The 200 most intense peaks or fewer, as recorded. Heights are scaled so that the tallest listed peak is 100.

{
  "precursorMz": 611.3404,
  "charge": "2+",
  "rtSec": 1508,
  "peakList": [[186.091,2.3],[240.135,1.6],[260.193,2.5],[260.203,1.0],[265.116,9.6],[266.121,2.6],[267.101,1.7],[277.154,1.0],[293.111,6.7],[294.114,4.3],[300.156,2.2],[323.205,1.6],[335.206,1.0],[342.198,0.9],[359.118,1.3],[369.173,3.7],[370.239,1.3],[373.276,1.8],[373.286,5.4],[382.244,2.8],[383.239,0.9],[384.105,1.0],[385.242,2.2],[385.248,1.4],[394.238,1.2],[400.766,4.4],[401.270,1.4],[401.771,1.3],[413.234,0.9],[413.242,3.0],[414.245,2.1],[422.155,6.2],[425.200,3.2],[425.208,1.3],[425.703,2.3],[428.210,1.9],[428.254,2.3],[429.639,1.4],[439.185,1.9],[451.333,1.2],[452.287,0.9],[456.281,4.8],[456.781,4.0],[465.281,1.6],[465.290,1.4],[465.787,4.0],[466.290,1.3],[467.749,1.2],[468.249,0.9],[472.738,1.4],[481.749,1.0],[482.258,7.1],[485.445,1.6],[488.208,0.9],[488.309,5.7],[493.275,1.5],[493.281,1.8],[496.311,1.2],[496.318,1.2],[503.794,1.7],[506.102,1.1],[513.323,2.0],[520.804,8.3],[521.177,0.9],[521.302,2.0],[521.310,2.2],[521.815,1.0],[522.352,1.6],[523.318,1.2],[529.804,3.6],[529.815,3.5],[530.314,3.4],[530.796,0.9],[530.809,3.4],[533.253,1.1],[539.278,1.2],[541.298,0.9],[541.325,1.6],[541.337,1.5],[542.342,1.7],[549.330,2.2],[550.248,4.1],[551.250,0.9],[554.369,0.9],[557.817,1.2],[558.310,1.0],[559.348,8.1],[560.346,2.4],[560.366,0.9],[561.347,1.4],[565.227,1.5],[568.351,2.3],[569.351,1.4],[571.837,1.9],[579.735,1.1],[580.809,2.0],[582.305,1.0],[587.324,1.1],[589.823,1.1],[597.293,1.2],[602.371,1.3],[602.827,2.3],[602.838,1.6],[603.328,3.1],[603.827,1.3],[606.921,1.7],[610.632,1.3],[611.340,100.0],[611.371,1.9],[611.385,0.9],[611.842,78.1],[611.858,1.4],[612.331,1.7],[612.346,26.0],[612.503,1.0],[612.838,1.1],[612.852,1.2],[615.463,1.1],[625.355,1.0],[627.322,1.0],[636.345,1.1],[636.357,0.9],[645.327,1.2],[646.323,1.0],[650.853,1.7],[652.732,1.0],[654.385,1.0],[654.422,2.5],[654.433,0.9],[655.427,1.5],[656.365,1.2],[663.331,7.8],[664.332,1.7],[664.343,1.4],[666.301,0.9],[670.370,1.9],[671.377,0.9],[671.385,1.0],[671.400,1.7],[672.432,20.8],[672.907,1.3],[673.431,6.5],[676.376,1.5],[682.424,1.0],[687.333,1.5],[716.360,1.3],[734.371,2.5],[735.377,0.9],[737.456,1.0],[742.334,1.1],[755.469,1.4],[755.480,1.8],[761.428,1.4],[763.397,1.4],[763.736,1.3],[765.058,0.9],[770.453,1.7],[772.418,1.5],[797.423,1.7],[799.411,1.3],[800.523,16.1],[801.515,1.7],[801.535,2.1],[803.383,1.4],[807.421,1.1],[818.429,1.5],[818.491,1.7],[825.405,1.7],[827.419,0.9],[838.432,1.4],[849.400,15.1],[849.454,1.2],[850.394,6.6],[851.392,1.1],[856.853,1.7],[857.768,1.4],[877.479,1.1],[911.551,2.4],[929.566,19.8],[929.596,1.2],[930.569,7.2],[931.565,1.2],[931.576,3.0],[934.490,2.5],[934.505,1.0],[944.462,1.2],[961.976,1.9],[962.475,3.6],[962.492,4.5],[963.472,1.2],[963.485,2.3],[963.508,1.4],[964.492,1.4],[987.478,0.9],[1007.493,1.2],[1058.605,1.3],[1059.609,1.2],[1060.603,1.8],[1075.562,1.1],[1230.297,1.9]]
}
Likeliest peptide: YEEKLADILK
Chance of being right: 99%
Other candidates: none
Matched intensity: 68%
Backbone bonds with an ion: 9 of 9
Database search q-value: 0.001
Organism: Mus musculus
Measured neutral mass: 1220.666 Da
Order not fixed by the main ion series: none
Peak identities: 260.193 (y2); 265.116 (a2); 266.121 (a2+i); 293.111 (b2); 300.156 (int. LAD); 373.286 (y3); 400.766 (y7²⁺); 401.270 (y7²⁺+i); 401.771 (y7²⁺+2i); 413.242 (int. LADI); 422.155 (b3); 425.200 (b7²⁺); 425.703 (b7²⁺+i); 428.254 (int. KLAD); 456.281 (y8-H2O²⁺); 456.781 (y8-H2O²⁺+i); 465.290 (y8²⁺); 472.738 (b8-H2O²⁺); 481.749 (b8²⁺); 488.309 (y4); 520.804 (y9-H2O²⁺); 521.302 (y9-H2O²⁺+i); 521.310 (y9-H2O²⁺+i); 521.815 (y9-H2O²⁺+2i); 529.804 (y9²⁺); 541.337 (y5-H2O); 550.248 (b4); 551.250 (b4+i); 559.348 (y5); 560.346 (y5+i); 561.347 (y5+2i); 602.827 (parent-NH3²⁺); 603.328 (parent-NH3²⁺+i); 603.827 (parent-NH3²⁺+2i); 611.340 (parent²⁺); 611.842 (parent²⁺+i); 612.346 (parent²⁺+2i); 612.852 (parent²⁺+3i); 645.327 (b5-H2O); 654.422 (y6-H2O); 655.427 (y6-H2O+i); 663.331 (b5); 664.332 (b5+i); 672.432 (y6); 673.431 (y6+i); 716.360 (b6-H2O); 734.371 (b6); 735.377 (b6+i); 800.523 (y7); 849.400 (b7); 911.551 (y8-H2O); 929.566 (y8); 930.569 (y8+i); 931.565 (y8+2i); 931.576 (y8+2i); 934.490 (a8); 944.462 (b8-H2O); 962.475 (b8); 963.472 (b8+i); 963.485 (b8+i); 964.492 (b8+2i); 1058.605 (y9); 1059.609 (y9+i); 1075.562 (b9)

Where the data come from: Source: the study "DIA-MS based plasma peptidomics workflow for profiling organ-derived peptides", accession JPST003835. Organism of origin: Mus musculus. Which protease was used? None; the peptides were measured undigested. The measurements were made on timsTOF HT.